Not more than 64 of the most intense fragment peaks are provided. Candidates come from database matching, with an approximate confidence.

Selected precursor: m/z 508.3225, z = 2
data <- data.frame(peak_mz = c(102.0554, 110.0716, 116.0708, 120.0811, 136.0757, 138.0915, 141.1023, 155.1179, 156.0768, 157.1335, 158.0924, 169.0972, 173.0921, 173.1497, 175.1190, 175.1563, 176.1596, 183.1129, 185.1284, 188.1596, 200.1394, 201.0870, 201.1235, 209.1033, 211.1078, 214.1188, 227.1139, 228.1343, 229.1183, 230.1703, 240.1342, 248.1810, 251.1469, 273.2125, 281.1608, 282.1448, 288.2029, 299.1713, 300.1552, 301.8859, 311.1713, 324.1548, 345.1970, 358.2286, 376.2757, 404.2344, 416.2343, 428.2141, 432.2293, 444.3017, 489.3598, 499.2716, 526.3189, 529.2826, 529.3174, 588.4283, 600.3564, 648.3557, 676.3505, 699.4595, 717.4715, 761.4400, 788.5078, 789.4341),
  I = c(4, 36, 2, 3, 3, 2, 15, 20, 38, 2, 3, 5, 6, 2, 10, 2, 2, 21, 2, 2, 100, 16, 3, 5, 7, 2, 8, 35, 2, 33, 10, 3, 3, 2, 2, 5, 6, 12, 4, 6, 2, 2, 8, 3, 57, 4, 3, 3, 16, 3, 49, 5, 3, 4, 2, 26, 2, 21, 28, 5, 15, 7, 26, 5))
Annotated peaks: imm E = 102.06; internal IA-CO = 157.13; internal AE-CO = 173.09; internal IA = 185.13; a2 = 200.14; internal AE = 201.09; internal EV-CO = 201.12; b2-NH3 = 211.11; b2 = 228.13; internal EV = 229.12; whole tag = 230.17; b3-H2O = 281.16; b3-NH3 = 282.14; b3 = 299.17; internal AEV = 300.16; y1 = 376.28; b4 = 428.21; y2 = 489.36; y3 = 588.43; y4-H2O = 699.46; y4 = 717.47; y5 = 788.51
Plausible peptides:
- NIAEVIK(tmt) - firm
Mods: a TMT 6/10/11-plex tag on K7
Theoretical neutral mass: 1014.6276 Da
Mass error: +2.8 ppm
Protein's organism: Mus musculus

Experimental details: This sample is of Mus musculus origin. Sample details: material: heart; mixed conditions: sexes and strains or genotypes in one TMT set; fraction: 3. Proteolytic enzyme: trypsin. Fragmentation: HCD; instrument: Q Exactive HF.